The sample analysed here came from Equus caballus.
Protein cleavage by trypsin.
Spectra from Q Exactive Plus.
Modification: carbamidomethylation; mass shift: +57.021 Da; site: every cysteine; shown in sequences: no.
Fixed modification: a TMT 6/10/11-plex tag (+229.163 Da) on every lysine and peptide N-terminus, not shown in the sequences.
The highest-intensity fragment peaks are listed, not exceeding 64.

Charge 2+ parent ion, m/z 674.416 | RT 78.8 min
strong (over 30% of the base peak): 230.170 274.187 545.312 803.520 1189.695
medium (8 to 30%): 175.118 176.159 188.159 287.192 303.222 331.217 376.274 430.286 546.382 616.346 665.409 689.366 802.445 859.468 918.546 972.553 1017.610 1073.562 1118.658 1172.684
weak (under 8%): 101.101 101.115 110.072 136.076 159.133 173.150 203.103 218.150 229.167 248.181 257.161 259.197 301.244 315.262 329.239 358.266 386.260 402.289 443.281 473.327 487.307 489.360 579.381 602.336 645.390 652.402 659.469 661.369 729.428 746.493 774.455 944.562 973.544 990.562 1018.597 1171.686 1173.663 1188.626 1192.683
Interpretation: TVDGSLGLK - confident
Calculated monoisotopic mass: 1346.8175 Da; Matched intensity: 57%; Bond coverage: 8 of 8; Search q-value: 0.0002; Precursor neutral mass: 1346.817 Da; Order not fixed by the main ion series: none
Labelled peaks: tag ion at 230.170, a1 at 303.222, b1 at 331.217, y1-H2O at 358.266, y1 at 376.274, a2 at 402.289, b2 at 430.286, y2 at 489.360, b3 at 545.312, y3 at 546.382, b4 at 602.336, y4 at 659.469, a5 at 661.369, precursor-H2O++ at 665.409, b5 at 689.366, y5 at 746.493, a6 at 774.455, b6 at 802.445, y6 at 803.520, b7 at 859.468, y7 at 918.546, a8 at 944.562, b8 at 972.553, y8 at 1017.610